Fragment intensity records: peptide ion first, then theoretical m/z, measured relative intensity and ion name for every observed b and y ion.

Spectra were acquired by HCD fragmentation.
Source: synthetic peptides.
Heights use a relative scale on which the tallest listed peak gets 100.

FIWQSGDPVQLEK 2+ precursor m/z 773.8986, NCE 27
147.113 8 y1
261.160 33 b2
276.155 10 y2
357.213 1 y6++
389.239 15 y3
447.239 17 b3
517.298 15 y4
550.783 4 y10++
575.298 10 b4
616.366 2 y5
643.822 45 y11++
662.330 8 b5
700.364 2 y12++
713.419 65 y6
719.351 1 b6
828.446 8 y7
834.378 5 b7
885.468 38 y8
972.500 100 y9
1030.499 2 b9
1100.558 26 y10
1158.558 2 b10
1271.642 1 b11
1286.638 29 y11
1399.722 2 y12
1400.684 1 b12

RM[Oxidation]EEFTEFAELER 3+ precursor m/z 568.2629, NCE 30
175.119 34 y1
304.162 13 y2
382.701 5 y6++
405.676 13 b6++
417.246 42 y3
546.288 77 y4
562.229 35 b4
617.325 100 y5
709.297 39 b5
764.394 80 y6
810.345 20 b6
893.436 25 y7
939.388 62 b7
994.484 5 y8
1086.456 4 b8

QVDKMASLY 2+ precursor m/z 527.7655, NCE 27
182.081 100 y1
228.134 7 b2
295.165 22 y2
380.687 3 b7++
382.197 4 y3
437.229 4 b8++
453.234 4 y4
584.275 3 y5
673.334 5 b6
712.370 3 y6
760.366 14 b7
827.397 31 y7
873.450 13 b8
926.465 5 y8

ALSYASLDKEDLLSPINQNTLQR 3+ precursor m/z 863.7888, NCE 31
175.119 18 y1
185.128 24 b2
272.160 14 b3
303.178 12 y2
416.262 11 y3
435.224 3 b4
437.230 3 y7++
506.261 5 b5
517.309 12 y4
542.299 47 y9++
585.815 12 y10++
593.293 4 b6
597.288 7 b11++
631.352 25 y5
653.830 2 b12++
706.377 3 b7
753.888 2 b14++
759.411 23 y6
802.414 8 b15++
821.404 4 b8
873.454 80 y7
942.495 2 y16++
986.538 23 y8
1042.553 2 y18++
1083.591 100 y9
1170.623 48 y10
1193.568 26 b11
1203.119 1 y21++
1283.707 7 y11
1306.652 18 b12
1396.791 2 y12
1419.737 4 b13
1506.769 4 b14
1511.818 2 y13

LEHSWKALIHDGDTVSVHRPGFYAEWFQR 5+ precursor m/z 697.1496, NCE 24
175.119 17 y1
225.627 6 y3++
243.134 19 b2
303.178 17 y2
318.666 25 y4++
380.193 12 b3
450.246 78 y3
467.225 7 b4
483.264 7 b8++
531.929 15 y12+++
535.267 16 b14+++
539.806 10 b9++
593.962 25 y14+++
597.300 16 b16+++
602.283 22 y9++
608.335 12 b10++
630.323 15 b17+++
636.325 94 y4
660.667 16 y16+++
665.849 39 b11++
676.010 31 b18+++
728.043 10 b19+++
728.860 11 y11++
751.873 31 b13++
765.368 65 y5
781.399 29 b6
797.389 49 y12++
802.045 34 y20+++
802.397 100 b14++
828.424 33 b22+++
836.405 28 y6
839.740 11 y21+++
846.923 17 y13++
851.931 17 b15++
852.436 37 b7
877.435 15 y22+++
882.779 33 b23+++
890.439 74 y14++
895.447 24 b16++
906.458 27 b24+++
939.974 13 y15++
949.472 61 b25+++

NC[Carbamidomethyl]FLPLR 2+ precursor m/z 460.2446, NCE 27
175.119 8 y1
249.674 1 y4++
275.081 38 b2
288.203 2 y2
385.256 79 y3
403.223 12 y6++
422.149 18 b3
498.340 48 y4
535.233 1 b4
645.408 100 y5
805.439 6 y6

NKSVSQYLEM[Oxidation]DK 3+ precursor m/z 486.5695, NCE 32
147.113 18 y1
243.145 18 b2
258.642 5 b5++
262.140 25 y2
322.672 4 b6++
326.155 10 y5++
330.177 12 b3
404.203 2 b7++
407.686 3 y6++
409.175 42 y3
429.246 31 b4
516.278 16 b5
538.218 98 y4
644.336 43 b6
651.302 100 y5
672.329 3 y11++
807.400 15 b7
814.365 49 y6
942.424 1 y7
1029.456 2 y8

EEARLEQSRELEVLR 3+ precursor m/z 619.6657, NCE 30
175.119 88 y1
259.092 7 b2
288.203 6 y2
315.203 10 y5++
387.271 47 y3
501.291 11 y8++
516.314 18 y4
550.278 11 b9++
565.320 61 y9++
614.799 16 b10++
629.398 19 y5
629.841 32 y10++
686.383 51 y11++
728.357 34 b6
735.863 86 b12++
758.441 24 y6
785.397 77 b13++
841.939 100 b14++

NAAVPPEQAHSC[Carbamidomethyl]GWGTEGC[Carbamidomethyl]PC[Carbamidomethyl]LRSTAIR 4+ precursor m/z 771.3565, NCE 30
175.119 19 y1
186.087 73 b2
257.124 100 b3
356.193 16 b4
537.298 6 y9++
645.824 10 y11++
735.663 3 y19+++
760.869 4 y13++
789.380 9 y14++
846.035 5 b23+++
877.393 16 y23+++
882.419 6 y15++
990.945 6 y17++
1034.462 12 y18++
1102.991 9 y19++
1138.510 4 y20++
1268.549 5 b23++
1315.586 4 y23++

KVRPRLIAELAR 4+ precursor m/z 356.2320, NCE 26
175.119 35 y1
180.124 8 y3++
246.156 100 y2
250.841 2 b6+++
312.215 4 b8+++
336.706 3 y6++
355.229 8 b9+++
359.240 66 y3
375.758 2 b6++
393.248 3 y7++
431.942 37 y11+++
467.819 27 b8++
488.283 18 y4
519.825 2 y9++
532.340 63 b9++
559.320 4 y5